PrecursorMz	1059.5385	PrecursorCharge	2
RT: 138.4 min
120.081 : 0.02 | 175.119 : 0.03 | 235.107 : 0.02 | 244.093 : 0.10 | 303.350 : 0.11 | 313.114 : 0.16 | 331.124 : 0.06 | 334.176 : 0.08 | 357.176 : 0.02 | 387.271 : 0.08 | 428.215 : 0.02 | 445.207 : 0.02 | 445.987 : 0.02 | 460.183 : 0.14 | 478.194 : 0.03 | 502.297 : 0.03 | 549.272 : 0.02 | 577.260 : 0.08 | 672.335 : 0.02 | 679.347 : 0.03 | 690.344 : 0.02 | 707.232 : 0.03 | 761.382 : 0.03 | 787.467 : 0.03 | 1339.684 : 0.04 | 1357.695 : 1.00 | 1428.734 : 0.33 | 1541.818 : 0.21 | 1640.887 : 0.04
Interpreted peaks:
175.119	y1
387.271	y3
502.297	y4
787.467	y7
1357.695	y12
679.347	y12 2+
1428.734	y13
1541.818	y14
1640.887	y15
244.093	b2
331.124	b3
478.194	b4
577.260	b5
690.344	b6
761.382	b7
1339.684	y12-H2O
313.114	b3-H2O
460.183	b4-H2O
672.335	b6-H2O
235.107	internal SF
334.176	internal SFV
120.081	imm. F
Candidate peptides:
* DQSFVLAPTNEESVVDLVR | confident
Mods: none
Calculated monoisotopic mass: 2117.0641 Da
Backbone bonds with an ion: 10 of 18
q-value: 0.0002

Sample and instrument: The specimen is from Nautilia sp. PV-1. The peptides come from proteins digested with trypsin. Which instrument? Q Exactive HF.